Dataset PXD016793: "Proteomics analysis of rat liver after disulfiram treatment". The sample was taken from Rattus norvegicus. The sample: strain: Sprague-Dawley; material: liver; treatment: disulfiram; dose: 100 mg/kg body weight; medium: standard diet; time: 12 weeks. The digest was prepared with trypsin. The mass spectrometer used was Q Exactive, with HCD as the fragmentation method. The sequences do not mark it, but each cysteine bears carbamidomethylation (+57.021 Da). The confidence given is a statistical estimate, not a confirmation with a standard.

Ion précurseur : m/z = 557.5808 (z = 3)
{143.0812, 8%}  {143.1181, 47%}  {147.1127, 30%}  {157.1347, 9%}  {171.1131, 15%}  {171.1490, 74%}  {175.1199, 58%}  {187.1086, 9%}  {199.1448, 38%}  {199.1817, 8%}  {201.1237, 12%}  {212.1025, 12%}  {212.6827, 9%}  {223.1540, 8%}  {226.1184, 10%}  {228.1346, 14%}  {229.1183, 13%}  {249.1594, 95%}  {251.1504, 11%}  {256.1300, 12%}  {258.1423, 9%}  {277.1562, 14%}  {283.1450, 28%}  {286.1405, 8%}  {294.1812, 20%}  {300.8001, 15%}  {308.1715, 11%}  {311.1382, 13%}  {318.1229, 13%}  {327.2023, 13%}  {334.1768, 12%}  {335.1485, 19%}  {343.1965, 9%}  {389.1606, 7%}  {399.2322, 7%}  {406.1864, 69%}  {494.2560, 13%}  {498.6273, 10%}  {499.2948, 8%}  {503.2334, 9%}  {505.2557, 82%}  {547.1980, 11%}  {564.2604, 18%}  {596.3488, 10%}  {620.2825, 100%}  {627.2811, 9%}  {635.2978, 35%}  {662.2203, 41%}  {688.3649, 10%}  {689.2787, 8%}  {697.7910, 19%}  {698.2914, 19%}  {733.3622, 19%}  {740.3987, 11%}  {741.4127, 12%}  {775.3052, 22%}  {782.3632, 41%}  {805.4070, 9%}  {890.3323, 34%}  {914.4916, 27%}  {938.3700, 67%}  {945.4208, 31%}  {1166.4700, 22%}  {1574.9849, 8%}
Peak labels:
175.1199	y1 +R
335.1485	y2 +C
406.1864	y3 +A
505.2557	y4 +V
620.2825	y5 +D
733.3622	y6 +L
697.7910	y11++
277.1562	b2 +YI
938.3700	b7
1166.4700	b9 +LD
318.1229	y2-NH3
389.1606	y3-NH3
689.2787	y11-NH3++
249.1594	a2
143.1181	int(VA-CO)
171.1131	int(VA)
201.1237	int(ID-CO)
229.1183	int(ID)
286.1405	int(DVA)
698.2914	y11++ isotope
Top hit: YIDRDCDLDVACR
Confidence: 0.99
Modified residues: only the fixed ones
Chemical formula: C67H107N21O25S2
Mass error: +1.0 ppm
Backbone bonds with an ion: 7 of 12
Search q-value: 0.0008
From protein: Aldehyde dehydrogenase family 3 member A2 (Aldh3a2, P30839)
Location: 215-227
Specificity: one end was not made by the enzyme